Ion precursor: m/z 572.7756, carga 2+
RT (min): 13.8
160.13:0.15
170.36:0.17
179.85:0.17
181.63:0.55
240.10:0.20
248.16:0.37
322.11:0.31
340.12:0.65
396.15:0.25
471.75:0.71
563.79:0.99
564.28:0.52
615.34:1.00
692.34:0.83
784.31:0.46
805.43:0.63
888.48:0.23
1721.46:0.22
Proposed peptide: DSHISDEITK [99%]
Elemental formula: C47H77N13O20
Error: -3.6 ppm
Bonds covered: 5 of 9
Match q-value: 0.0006
Observed mass: 1143.537 Da
Residues the ladder does not order: D1-S2, S5-E7, T9-K10
Peak assignments: 248.16 is y2, 692.34 is y6, 805.43 is y7, 471.75 is y8++, 340.12 is b3, 784.31 is b7, 322.11 is b3-H2O

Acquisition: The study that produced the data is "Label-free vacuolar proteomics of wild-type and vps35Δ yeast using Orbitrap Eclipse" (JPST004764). The sample material stems from Saccharomyces cerevisiae. Conditions of this sample: strain: BY4741; material: isolated vacuoles; genotype: vps35 deletion; time: stationary phase. enzyme=trypsin. Precursors were fragmented using HCD; instrument: Orbitrap Eclipse.